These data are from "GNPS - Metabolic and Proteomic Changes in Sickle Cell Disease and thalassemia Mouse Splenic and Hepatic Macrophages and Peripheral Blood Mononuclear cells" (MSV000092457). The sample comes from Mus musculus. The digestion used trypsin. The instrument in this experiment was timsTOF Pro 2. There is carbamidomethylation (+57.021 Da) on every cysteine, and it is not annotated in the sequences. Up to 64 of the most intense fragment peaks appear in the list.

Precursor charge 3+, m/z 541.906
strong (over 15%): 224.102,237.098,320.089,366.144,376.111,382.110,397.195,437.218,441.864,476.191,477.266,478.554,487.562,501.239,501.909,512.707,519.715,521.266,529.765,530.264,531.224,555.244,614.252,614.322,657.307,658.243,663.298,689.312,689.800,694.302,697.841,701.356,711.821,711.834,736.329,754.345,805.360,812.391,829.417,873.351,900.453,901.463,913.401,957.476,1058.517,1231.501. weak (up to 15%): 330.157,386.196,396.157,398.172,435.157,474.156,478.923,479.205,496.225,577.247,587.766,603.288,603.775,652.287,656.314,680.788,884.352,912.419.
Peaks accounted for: GDM[+15.9949] internal 320.089 | y5 477.266 | y11²⁺ 529.765 | y11²⁺ M+1 530.264 | y12²⁺ 603.288 | y6 614.322 | y13-NH3²⁺ 652.287 | y14-CH4SO²⁺ 657.307 | y14-NH3²⁺ 680.788 | y14²⁺ 689.312 | y7 701.356 | y8-NH3 812.391 | y8 829.417 | y9 900.453 | y9 M+1 901.463 | y10 957.476 | y11 1058.517
Sequence: M[+15.9949]VGDM[+15.9949]TGAQSHASTAK 99%
Modifications: oxidation on M1 and oxidation on M5; Calculated monoisotopic mass: 1622.7029 Da; Precursor neutral mass: 1622.696 Da; Residues whose order the peaks leave open: M1-V2, G3-D4, A12-K16